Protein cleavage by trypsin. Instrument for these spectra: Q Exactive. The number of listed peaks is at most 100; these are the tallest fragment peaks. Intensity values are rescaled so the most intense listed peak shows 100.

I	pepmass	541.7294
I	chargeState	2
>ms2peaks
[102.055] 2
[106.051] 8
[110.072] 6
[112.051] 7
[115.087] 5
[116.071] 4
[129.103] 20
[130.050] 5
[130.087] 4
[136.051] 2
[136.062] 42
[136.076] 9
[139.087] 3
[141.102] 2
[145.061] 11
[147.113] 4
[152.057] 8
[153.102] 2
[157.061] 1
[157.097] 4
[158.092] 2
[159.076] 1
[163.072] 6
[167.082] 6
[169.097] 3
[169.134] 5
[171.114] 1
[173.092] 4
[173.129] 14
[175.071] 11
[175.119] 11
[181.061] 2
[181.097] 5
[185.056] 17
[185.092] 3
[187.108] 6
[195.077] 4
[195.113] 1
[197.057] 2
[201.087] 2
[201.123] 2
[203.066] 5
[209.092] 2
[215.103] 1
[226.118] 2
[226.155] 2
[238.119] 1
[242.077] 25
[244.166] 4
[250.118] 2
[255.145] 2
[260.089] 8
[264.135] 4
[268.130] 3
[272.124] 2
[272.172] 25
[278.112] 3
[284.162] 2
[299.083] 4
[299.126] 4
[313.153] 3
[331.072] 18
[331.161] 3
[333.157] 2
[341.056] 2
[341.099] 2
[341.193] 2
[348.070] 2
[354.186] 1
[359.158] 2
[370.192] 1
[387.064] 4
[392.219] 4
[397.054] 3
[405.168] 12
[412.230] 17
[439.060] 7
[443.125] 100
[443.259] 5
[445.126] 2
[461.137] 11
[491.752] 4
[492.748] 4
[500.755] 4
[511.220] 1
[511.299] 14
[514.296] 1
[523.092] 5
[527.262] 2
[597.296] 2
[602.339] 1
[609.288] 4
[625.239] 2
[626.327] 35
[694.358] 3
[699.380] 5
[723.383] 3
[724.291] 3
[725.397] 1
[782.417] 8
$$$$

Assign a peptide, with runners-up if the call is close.
DSGVDVAS(ph)PR
ID confidence: 99%
Could also be: none in contention

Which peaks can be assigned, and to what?
175.119 (y1), 272.172 (y2), 724.291 (y6), 203.066 (b2), 260.089 (b3), 359.158 (b4), 158.092 (y1-NH3), 255.145 (y2-NH3), 341.193 (y3-H3PO4), 412.230 (y4-H3PO4), 511.299 (y5-H3PO4), 626.327 (y6-H3PO4), 725.397 (y7-H3PO4), 782.417 (y8-H3PO4), 185.056 (b2-H2O), 242.077 (b3-H2O), 175.071 (a2), 331.161 (a4), 492.748 (precursor-H3PO4²⁺), 272.124 (internal GVD)